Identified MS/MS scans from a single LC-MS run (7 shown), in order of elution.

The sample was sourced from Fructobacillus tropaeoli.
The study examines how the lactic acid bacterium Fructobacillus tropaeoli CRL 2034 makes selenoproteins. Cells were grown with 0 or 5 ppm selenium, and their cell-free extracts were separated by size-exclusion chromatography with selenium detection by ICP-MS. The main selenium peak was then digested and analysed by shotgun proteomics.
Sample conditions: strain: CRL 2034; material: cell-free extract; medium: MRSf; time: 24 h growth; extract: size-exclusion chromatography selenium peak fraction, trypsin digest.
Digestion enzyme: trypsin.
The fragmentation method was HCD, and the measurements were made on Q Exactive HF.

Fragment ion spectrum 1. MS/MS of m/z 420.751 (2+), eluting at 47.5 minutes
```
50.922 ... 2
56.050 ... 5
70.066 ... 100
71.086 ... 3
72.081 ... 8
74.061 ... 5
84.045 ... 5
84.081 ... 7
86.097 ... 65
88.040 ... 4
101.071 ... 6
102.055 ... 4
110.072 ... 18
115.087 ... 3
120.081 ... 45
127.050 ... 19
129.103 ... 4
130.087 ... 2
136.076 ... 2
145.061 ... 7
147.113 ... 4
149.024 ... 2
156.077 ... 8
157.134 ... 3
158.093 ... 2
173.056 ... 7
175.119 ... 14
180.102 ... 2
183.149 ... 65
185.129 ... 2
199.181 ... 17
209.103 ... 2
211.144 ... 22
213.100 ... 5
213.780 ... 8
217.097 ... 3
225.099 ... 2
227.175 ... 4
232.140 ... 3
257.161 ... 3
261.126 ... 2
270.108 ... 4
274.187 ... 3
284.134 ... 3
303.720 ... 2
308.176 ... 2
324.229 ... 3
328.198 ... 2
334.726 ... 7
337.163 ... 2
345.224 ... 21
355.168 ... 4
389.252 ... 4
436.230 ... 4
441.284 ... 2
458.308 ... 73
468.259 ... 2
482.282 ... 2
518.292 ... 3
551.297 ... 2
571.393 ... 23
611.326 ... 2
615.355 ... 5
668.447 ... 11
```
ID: GDPILAVR
Confidence in the match: firm
Observed mass: 839.487 Da
Ion assignments: {"imm. P": 70.066, "imm. V": 72.081, "imm. L/I": 86.097, "imm. D": 88.040, "a2": 145.061, "int(LA-CO)": 157.134, "y1-NH3": 158.093, "b2": 173.056, "y1": 175.119, "int(PI-CO)": 183.149, "int(LA)": 185.129, "int(IL-CO)": 199.181, "int(PI)": 211.144, "int(IL)": 227.175, "y2-NH3": 257.161, "b3": 270.108, "y2": 274.187, "int(PIL)": 324.229, "y3-NH3": 328.198, "y6 2+": 334.726, "y3": 345.224, "y4-NH3": 441.284, "y4": 458.308, "y5": 571.393, "y6": 668.447}

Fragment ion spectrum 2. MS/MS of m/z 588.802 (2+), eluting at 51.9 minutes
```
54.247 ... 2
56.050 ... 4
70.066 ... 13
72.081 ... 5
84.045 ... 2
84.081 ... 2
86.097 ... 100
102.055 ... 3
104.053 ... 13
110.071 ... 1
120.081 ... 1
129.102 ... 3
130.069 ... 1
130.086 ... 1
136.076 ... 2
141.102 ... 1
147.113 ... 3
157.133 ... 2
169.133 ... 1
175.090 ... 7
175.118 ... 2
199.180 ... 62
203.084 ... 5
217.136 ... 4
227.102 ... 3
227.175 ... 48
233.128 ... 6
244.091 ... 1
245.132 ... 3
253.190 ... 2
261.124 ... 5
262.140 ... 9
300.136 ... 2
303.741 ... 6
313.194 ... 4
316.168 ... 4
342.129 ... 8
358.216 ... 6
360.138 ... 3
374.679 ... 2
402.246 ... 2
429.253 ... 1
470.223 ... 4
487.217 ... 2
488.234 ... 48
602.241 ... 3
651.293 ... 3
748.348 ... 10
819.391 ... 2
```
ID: LLMAPYPEDK
Confidence in the match: firm
Observed mass: 1175.589 Da
Ion assignments: {"imm. P": 70.066, "imm. E-H2O": 84.045, "imm. K-NH3": 84.081, "imm. L/I": 86.097, "imm. E": 102.055, "imm. M": 104.053, "y1-H2O": 129.102, "y1-NH3": 130.086, "imm. Y": 136.076, "y1": 147.113, "int(MA-CO)": 175.090, "a2": 199.180, "int(MA)": 203.084, "int(LM-CO)": 217.136, "int(PE)": 227.102, "b2": 227.175, "int(PY-CO)": 233.128, "int(LM)": 245.132, "int(PY)": 261.124, "y2": 262.140, "int(MAP)": 300.136, "int(LMA)": 316.168, "int(PED)": 342.129, "b3": 358.216, "y6 2+": 374.679, "b4": 429.253, "y4-H2O": 470.223, "int(PYPE)": 487.217, "y4": 488.234, "int(PYPED)": 602.241, "y5": 651.293, "y6": 748.348, "y7": 819.391}

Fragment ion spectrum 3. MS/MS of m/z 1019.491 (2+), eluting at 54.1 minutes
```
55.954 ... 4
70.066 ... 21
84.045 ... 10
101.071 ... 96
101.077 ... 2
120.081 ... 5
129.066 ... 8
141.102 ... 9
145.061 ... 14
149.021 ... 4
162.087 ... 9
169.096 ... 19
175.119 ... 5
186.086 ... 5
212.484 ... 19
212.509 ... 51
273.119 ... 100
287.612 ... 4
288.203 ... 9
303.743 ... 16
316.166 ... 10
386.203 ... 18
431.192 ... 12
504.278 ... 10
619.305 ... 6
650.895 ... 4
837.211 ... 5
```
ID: SGQLPAFDSTNTTVDSEIR
Confidence in the match: good
Observed mass: 2036.967 Da
Ion assignments: {"imm. P": 70.066, "imm. E-H2O": 84.045, "imm. Q": 101.071, "imm. F": 120.081, "b2": 145.061, "y1": 175.119, "b3": 273.119, "y2": 288.203, "int(PAF)": 316.166, "b4": 386.203, "int(PAFD)": 431.192, "y4": 504.278, "y5": 619.305}

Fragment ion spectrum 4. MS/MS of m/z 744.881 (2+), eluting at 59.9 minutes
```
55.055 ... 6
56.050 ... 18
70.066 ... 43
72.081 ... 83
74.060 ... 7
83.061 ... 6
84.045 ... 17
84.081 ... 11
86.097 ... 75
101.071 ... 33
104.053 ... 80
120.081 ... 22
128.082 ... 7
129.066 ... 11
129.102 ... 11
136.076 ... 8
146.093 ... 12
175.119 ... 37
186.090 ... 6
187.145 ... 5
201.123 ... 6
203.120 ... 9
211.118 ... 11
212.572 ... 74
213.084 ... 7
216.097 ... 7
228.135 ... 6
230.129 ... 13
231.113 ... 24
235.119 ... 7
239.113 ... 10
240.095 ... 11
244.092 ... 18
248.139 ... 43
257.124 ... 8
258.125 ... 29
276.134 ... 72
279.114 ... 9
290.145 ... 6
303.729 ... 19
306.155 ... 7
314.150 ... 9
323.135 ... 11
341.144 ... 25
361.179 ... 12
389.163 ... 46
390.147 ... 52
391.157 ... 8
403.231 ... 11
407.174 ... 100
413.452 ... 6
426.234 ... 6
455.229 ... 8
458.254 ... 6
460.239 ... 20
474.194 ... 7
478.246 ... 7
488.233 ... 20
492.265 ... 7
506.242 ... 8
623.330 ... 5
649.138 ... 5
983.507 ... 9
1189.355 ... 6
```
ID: QFMVPPISVEGER
Confidence in the match: good
Observed mass: 1487.747 Da
Ion assignments: {"imm. P": 70.066, "imm. V": 72.081, "imm. E-H2O": 84.045, "imm. L/I": 86.097, "a1": 101.071, "imm. M": 104.053, "imm. F": 120.081, "y1": 175.119, "int(IS)": 201.123, "a2": 248.139, "b2-H2O": 258.125, "b2": 276.134, "int(FM)": 279.114, "y3": 361.179, "b3-H2O": 389.163, "b3-NH3": 390.147, "b3": 407.174, "a4": 478.246, "b4-H2O": 488.233, "y9 2+": 492.265, "b4": 506.242, "y9": 983.507}

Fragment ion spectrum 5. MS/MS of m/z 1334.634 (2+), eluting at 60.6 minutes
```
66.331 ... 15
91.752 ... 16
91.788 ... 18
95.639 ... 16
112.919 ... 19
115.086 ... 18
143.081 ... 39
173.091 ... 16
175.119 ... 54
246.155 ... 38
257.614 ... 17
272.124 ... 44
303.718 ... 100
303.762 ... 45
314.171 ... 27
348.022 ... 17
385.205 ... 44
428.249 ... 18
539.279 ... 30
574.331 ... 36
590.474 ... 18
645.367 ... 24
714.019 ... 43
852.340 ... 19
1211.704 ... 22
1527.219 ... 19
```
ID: AAELATFNEASSGAANDFQQATNLAR
Confidence in the match: good
Observed mass: 2667.253 Da
Ion assignments: {"a2": 115.086, "b2": 143.081, "int(AT)": 173.091, "y1": 175.119, "y2": 246.155, "b3": 272.124, "int(AEL)": 314.171, "b4": 385.205, "b6-H2O": 539.279, "y5": 574.331, "y6": 645.367}

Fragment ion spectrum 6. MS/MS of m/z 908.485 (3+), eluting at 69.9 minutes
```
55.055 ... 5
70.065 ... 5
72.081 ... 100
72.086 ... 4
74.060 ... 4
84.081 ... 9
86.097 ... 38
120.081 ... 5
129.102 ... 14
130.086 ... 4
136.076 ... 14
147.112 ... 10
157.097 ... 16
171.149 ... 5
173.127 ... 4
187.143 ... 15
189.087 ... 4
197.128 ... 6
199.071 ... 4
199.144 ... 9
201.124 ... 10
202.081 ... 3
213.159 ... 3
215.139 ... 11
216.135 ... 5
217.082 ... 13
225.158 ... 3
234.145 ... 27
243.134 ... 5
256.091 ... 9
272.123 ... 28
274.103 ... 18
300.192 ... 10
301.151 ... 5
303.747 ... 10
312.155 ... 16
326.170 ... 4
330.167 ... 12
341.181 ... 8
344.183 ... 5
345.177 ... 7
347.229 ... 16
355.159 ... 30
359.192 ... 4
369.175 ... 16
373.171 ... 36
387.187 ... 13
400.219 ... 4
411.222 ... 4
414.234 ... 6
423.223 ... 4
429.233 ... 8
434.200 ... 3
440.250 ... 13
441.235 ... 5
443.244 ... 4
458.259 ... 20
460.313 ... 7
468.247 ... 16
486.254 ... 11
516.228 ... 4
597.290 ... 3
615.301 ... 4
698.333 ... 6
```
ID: VGDTIETVVVSNVTSDKEGVAYLLSK
Confidence in the match: good
Observed mass: 2722.433 Da
Ion assignments: {"imm. V": 72.081, "y1 2+": 74.060, "imm. K-NH3": 84.081, "imm. L/I": 86.097, "a2": 129.102, "y1-NH3": 130.086, "imm. Y": 136.076, "y1": 147.112, "b2": 157.097, "int(VV-CO)": 171.149, "int(TV-CO)": 173.127, "int(TI-CO)": 187.143, "int(TS)": 189.087, "int(TI-H2O)": 197.128, "int(DT-H2O)": 199.071, "int(VV)": 199.144, "int(TV)": 201.124, "int(SN)": 202.081, "int(TI)": 215.139, "y2-H2O": 216.135, "int(DT)": 217.082, "y2": 234.145, "int(IE)": 243.134, "int(GDT-H2O)": 256.091, "b3": 272.123, "int(GDT)": 274.103, "int(TVV)": 300.192, "int(VSN)": 301.151, "int(DTI-H2O)": 312.155, "int(TIE-H2O)": 326.170, "int(DTI)": 330.167, "int(TIE)": 344.183, "a4": 345.177, "y3": 347.229, "b4-H2O": 355.159, "b4": 373.171, "int(GDTI)": 387.187, "int(VVSN)": 400.219, "int(KEGV)": 414.234, "int(ETVV)": 429.233, "a5": 458.259, "y4": 460.313, "b5-H2O": 468.247, "b5": 486.254, "b6-H2O": 597.290, "b6": 615.301, "b7-H2O": 698.333}

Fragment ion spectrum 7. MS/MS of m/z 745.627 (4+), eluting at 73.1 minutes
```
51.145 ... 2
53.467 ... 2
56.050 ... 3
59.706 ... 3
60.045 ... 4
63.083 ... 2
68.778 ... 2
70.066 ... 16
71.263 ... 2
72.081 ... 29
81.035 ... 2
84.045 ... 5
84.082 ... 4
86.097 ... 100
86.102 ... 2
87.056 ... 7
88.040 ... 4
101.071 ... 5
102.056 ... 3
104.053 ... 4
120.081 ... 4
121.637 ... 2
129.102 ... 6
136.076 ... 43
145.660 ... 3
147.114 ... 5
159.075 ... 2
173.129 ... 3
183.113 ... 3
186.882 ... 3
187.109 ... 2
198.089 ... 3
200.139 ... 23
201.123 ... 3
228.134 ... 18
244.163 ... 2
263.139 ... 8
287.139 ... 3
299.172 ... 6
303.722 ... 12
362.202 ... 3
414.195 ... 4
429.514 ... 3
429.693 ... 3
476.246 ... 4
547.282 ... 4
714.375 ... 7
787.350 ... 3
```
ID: NLADMQNALYSGASAINLVSLSAQANSQK
Confidence in the match: good
Observed mass: 2978.479 Da
Ion assignments: {"imm. S": 60.045, "imm. V": 72.081, "imm. Q-NH3": 84.045, "imm. K-NH3": 84.082, "imm. L/I": 86.097, "a1": 87.056, "imm. D": 88.040, "imm. Q": 101.071, "imm. M": 104.053, "y1-H2O": 129.102, "imm. Y": 136.076, "y1": 147.114, "int(AS)": 159.075, "int(SL-CO)": 173.129, "int(SL-H2O)": 183.113, "int(VS)": 187.109, "a2": 200.139, "int(SL)": 201.123, "b2": 228.134, "b3": 299.172, "y3": 362.202, "b4": 414.195, "y4": 476.246, "y5": 547.282, "b7": 787.350}